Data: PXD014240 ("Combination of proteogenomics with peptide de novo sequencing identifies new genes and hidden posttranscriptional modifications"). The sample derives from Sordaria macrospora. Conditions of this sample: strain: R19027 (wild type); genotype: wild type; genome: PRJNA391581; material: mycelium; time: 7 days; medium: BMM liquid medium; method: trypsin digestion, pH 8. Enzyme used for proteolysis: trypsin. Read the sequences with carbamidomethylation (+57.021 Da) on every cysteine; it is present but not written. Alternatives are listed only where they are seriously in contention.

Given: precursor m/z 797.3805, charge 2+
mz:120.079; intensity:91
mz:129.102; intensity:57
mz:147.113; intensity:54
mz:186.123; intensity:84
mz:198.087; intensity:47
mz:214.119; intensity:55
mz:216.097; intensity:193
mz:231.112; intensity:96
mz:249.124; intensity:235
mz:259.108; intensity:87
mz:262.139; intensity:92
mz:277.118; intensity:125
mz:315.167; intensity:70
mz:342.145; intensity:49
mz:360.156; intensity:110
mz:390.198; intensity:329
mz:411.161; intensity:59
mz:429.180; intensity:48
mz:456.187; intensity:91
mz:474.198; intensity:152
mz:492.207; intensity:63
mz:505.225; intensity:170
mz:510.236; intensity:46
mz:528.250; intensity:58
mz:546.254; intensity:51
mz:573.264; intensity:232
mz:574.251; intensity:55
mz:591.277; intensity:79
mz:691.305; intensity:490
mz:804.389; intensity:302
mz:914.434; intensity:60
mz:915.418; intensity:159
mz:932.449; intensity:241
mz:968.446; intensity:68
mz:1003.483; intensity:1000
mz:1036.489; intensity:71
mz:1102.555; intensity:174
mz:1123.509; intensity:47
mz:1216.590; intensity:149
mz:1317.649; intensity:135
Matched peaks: 120.08 immonium F, 129.10 y1-H2O, 147.11 y1, 186.12 internal-NV-CO, 198.09 internal-TN-H2O, 214.12 internal-NV, 216.10 internal-TN, 249.12 a2, 259.11 b2-H2O, 262.14 y2, 277.12 b2, 315.17 y3-H2O, 360.16 b3-H2O, 390.20 y4, 474.20 b4-H2O, 492.21 b4, 505.23 y5, 573.26 b5-H2O, 574.25 b5-NH3, 591.28 b5, 691.31 y6, 804.39 y7, 914.43 y8-H2O, 915.42 y8-NH3, 932.45 y8, 1003.48 y9, 1102.56 y10, 1216.59 y11, 1317.65 y12
Interpretation: EFTNVAQIWDGADK, probability 0.99
Modifications: none
Chemical formula: C71H104N18O24
Calculated monoisotopic mass: 1592.7471 Da
Precursor mass error: -0.4 ppm
Explained intensity: 88%
Backbone bonds with an ion: 11 of 13
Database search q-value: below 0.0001
Organism: Sordaria macrospora
Measured neutral mass: 1592.746 Da
Stretches of unproven order: E1-F2, G11-A12